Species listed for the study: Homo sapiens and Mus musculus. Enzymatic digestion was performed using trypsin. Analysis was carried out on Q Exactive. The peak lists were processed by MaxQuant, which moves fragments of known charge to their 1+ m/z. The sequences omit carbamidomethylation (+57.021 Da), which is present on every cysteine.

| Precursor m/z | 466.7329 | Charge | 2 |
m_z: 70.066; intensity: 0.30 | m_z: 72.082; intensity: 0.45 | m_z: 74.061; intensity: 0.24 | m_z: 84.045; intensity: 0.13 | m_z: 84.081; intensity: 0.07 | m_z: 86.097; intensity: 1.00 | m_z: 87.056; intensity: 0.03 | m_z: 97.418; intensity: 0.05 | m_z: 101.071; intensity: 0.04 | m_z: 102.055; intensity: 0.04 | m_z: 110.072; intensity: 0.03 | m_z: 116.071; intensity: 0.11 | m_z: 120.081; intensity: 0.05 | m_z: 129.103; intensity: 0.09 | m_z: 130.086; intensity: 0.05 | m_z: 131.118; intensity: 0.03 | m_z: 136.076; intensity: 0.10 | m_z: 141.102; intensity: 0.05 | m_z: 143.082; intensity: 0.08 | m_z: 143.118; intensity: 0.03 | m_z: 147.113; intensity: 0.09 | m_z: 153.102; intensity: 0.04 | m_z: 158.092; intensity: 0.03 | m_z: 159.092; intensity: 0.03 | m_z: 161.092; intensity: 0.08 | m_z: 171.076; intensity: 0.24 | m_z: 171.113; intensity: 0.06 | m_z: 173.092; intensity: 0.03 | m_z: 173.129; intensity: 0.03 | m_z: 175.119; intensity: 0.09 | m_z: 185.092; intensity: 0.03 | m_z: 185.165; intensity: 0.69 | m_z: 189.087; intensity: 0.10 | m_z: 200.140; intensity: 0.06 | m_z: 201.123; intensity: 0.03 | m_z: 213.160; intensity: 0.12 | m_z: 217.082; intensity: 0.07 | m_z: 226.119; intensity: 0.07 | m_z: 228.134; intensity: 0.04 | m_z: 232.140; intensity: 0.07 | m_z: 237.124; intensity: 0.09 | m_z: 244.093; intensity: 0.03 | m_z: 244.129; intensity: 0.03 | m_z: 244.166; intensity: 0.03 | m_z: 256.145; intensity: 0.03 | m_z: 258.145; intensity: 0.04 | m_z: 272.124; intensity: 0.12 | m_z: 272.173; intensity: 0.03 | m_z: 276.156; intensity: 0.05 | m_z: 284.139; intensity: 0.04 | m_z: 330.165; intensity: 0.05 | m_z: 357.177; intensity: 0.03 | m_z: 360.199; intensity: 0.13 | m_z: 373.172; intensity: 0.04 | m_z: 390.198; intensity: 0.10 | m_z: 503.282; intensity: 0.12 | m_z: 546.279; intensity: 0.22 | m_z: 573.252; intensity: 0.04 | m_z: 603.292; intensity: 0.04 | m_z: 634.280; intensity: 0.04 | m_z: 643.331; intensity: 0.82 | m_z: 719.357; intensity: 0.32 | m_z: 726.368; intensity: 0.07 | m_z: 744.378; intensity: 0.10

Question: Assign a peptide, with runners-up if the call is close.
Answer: STTPWQGR
Estimated confidence: 99%

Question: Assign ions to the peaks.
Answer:
P immonium 70.066
T immonium 74.061
Q-NH3 immonium 84.045
Q immonium 101.071
y1-NH3 158.092
W immonium 159.092
a2 161.092
b2-H2O 171.076
y1 175.119
b2 189.087
y2 232.140
b3-H2O 272.124
y3 360.199
y4 546.279
y5 643.331
y6-H2O 726.368
y6 744.378

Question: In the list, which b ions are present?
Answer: b2.

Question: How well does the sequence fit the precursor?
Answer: Calculation gives m/z 466.7329, hence an error of +0.1 ppm.

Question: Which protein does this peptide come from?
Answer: Probable RNA-binding protein 19 (Rbm19, Q8R3C6, Mus musculus), residues 378 to 385.

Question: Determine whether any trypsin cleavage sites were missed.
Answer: It has none.